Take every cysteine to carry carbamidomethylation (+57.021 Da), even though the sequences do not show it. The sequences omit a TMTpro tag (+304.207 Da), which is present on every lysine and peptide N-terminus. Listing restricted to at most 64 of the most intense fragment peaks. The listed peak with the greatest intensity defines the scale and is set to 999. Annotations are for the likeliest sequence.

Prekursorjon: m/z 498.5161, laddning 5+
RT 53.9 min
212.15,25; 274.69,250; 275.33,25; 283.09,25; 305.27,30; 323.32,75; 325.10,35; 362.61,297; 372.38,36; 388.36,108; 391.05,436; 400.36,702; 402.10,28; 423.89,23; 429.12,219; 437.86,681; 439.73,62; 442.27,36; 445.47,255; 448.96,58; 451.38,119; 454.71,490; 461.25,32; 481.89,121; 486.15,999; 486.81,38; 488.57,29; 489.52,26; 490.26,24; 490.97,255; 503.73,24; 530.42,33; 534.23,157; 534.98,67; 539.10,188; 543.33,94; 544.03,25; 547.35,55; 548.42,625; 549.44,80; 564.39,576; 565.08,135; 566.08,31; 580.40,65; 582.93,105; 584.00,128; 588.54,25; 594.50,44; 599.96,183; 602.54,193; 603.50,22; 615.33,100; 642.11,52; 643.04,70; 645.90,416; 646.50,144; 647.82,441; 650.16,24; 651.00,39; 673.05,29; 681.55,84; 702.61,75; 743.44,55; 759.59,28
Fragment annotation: y2^2+ 274.69 | b5^3+ 400.36 | b2^2+ 437.86 | b1 442.27 | y1 451.38 | b6^3+ 454.71 | y3^2+ 490.97 | y8^3+ 539.10 | b4^2+ 543.33 | y2 548.42 | y2 M+1 549.44 | y4^2+ 564.39 | b5^2+ 599.96 | y5^2+ 645.90 | b8^3+ 647.82 | b6^2+ 681.55 | y6^2+ 702.61 | y7^2+ 759.59
Assignment: HKPNIYFKPK
Estimated probability: 0.99
Modified residues: only the fixed ones; Theoretical neutral mass: 2487.5472 Da; Bond coverage: 9 of 9; Order taken from the database: none

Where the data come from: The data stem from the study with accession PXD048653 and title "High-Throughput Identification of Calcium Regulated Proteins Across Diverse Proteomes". The sample analysed here came from Homo sapiens. Recorded for this sample: strain: HEK293T; material: cell lysate, soluble fraction after heating; treatment: thermal gradient 42-62 °C (PISA); fraction: 2. The peptides result from digestion with trypsin. Data were collected with CID fragmentation on Orbitrap Eclipse. Fragment tolerance: 0.5 m/z.